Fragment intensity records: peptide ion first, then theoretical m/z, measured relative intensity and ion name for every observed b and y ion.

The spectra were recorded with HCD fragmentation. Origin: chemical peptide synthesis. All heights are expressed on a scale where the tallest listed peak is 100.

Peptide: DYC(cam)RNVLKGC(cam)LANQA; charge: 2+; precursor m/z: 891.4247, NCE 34
218.114 15 y2
279.098 5 b2
332.156 15 y3
403.194 3 y4
439.128 4 b3
553.774 9 b9++
595.229 14 b4
633.790 15 b10++
690.332 5 b11++
709.272 22 b5
725.850 7 b12++
733.330 2 y7
782.872 15 b13++
808.341 49 b6
833.911 4 y14++
846.901 8 b14++
861.425 14 y8
921.425 100 b7
974.509 5 y9
1049.520 49 b8
1106.541 7 b9
1266.572 3 b10
1379.656 4 b11
1450.693 5 b12

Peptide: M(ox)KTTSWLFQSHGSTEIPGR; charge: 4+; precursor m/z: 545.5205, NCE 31
165.100 17 y3++
175.119 24 y1
232.140 4 y2
276.138 13 b2
329.193 100 y3
442.277 13 y4
477.244 22 y9++
520.760 22 y10++
565.265 10 b5
584.789 9 y11++
658.323 77 y12++
672.367 10 y6
714.865 26 y13++
751.344 30 b6
759.400 5 y7
816.421 32 y8
864.428 5 b7
869.399 11 b15++
953.480 5 y9
1040.512 13 y10

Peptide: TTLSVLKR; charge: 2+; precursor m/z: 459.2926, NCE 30
175.119 17 y1
203.103 37 b2
258.187 3 y4++
301.703 9 y5++
303.214 8 y2
316.187 2 b3
358.245 36 y6++
403.219 4 b4
408.769 21 y7++
416.298 22 y3
502.287 1 b5
515.366 23 y4
602.398 100 y5
715.482 95 y6
816.530 7 y7

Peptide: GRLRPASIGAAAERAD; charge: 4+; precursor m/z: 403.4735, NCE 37
134.045 14 y1
205.082 7 y2
214.130 4 b2
326.206 6 b6++
361.183 23 y3
369.722 30 b7++
426.264 9 b8++
454.775 100 b9++
490.226 58 y4
490.293 42 b10++
525.812 11 b11++
561.263 80 y5
632.300 25 y6
908.542 8 b9

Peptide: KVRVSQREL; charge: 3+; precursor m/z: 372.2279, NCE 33
132.102 2 y1
349.719 2 b6++
417.246 3 y3
444.257 10 y7++
493.791 100 y8++
545.304 3 y4
632.336 8 y5
731.405 9 y6